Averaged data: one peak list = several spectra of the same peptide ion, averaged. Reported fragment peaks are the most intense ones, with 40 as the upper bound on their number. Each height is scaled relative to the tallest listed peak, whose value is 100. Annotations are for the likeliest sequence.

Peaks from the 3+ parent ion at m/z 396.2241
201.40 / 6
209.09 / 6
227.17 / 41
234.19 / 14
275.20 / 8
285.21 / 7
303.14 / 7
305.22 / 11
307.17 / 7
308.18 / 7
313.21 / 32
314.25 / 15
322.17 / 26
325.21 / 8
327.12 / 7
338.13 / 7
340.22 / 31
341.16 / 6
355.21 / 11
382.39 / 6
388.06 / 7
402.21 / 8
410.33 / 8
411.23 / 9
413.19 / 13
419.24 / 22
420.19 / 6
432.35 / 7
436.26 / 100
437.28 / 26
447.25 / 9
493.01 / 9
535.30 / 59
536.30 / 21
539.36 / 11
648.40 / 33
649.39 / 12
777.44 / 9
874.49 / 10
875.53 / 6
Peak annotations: 285.21 a(3), 305.22 y(2)-NH3, 313.21 b(3), 322.17 y(2), 410.33 b(4), 419.24 y(3)-NH3, 420.19 y(3)-NH3 isotope, 436.26 y(3), 437.28 y(3) isotope, 493.01 y(8)-H2O++, 535.30 y(4), 536.30 y(4) isotope, 539.36 b(5), 648.40 y(5), 649.39 y(5) isotope, 777.44 y(6), 874.49 y(7), 875.53 y(7) isotope
Rank 1: IAQPELVNFR
Estimated probability: 0.99
Other possibilities: none in contention
Modified residues: none
Elemental formula: C54H87N15O15
Theoretical neutral mass: 1185.6506 Da
Intensity explained: 63%
Protein: Multifunctional Ser/Thr-tRNA deacylase ProXp-y (proXp-y, P64483)
Protein positions: 155-164
Order not shown by the fragments: I1-Q3, F9-R10

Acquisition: Organism of origin: Escherichia coli. Fragmentation by HCD. Fragment m/z values are accurate only to about 0.5.